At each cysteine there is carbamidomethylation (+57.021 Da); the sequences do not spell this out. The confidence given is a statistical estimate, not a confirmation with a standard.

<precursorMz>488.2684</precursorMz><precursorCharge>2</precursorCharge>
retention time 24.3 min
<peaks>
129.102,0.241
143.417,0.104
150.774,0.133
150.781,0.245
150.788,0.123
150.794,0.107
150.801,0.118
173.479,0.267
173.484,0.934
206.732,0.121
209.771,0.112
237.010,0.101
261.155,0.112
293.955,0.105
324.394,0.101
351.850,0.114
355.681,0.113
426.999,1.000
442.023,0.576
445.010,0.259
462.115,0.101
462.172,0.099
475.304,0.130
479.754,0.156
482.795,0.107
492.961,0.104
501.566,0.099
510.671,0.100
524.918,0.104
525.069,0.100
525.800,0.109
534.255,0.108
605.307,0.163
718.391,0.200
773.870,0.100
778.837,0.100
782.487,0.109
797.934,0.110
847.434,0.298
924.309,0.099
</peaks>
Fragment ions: 261.155 is y_2 +NK, 605.307 is y_5 +CLA, 718.391 is y_6 +I, 847.434 is y_7 +E, 129.102 is y_1-H2O, 479.754 is precursor-NH3++
Candidate peptides: {"KEICLANK": 0.90}
Modified residues: only the fixed ones
Molecular formula: C41H74N12O13S
Calculated monoisotopic mass: 974.5219 Da
Error: +0.4 ppm
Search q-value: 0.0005
Taxon: Chlamydomonas reinhardtii
Residues the ladder does not order: C4-A6, N7-K8

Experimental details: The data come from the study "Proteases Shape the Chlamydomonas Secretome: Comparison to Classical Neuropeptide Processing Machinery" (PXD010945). The sample derives from Chlamydomonas reinhardtii. Cleaved with trypsin. Measured on Orbitrap Fusion (HCD).